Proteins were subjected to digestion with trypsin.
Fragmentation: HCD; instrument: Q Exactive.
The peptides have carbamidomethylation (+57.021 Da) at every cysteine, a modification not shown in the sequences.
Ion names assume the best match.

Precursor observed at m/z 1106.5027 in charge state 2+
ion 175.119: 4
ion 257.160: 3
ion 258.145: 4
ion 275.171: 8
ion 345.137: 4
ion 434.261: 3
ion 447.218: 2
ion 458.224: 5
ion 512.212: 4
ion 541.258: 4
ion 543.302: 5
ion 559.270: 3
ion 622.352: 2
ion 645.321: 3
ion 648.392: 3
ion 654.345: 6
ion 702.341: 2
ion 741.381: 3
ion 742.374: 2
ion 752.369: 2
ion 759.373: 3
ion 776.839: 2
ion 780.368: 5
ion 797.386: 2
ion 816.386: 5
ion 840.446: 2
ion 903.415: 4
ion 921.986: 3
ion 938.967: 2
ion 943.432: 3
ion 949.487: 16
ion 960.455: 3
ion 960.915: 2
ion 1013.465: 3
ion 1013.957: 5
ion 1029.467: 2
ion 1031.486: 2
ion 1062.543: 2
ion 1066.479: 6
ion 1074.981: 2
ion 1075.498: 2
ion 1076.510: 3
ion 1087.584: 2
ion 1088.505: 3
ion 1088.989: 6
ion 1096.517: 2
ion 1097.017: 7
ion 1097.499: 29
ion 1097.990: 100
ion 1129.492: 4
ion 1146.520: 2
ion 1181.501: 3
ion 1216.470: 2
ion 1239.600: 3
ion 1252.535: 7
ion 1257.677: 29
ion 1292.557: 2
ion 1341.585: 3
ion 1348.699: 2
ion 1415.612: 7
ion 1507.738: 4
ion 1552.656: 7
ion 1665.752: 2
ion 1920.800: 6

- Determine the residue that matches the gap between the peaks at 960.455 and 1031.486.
  Observed difference: 71.031. Matching residue: alanine (A). Residue mass: 71.037.

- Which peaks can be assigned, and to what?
  275.171 -> y2+; 447.218 -> y4+; 645.321 -> y6+; 702.341 -> y7+; 759.373 -> y8+; 816.386 -> y9+; 903.415 -> y10+; 1066.479 -> y11+; 1181.501 -> y12+; 1252.535 -> y13+; 1415.612 -> y14+; 1552.656 -> y15+; 776.839 -> y15++; 1665.752 -> y16+; 1013.957 -> y19++; 797.386 -> b7+; 960.455 -> b8+; 1031.486 -> b9+; 1146.520 -> b10+; 257.160 -> y2-H2O+; 258.145 -> y2-NH3+; 780.368 -> b7-NH3+; 943.432 -> b8-NH3+; 1013.465 -> b9-H2O+; 1129.492 -> b10-NH3+; 1292.557 -> b11-NH3+; 1920.800 -> b19-NH3+; 960.915 -> b19-NH3++; 1097.499 -> prec-H2O++; 1097.990 -> prec-NH3++

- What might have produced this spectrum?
  QGPYTLHYADYSGGGPTGDQK, probability 0.99

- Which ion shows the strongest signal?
  The peak at m/z 1097.990 is prec-NH3++: the whole peptide after loss of ammonia.

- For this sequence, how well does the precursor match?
  The m/z should be 1106.5007 in theory, so the error is +1.8 ppm.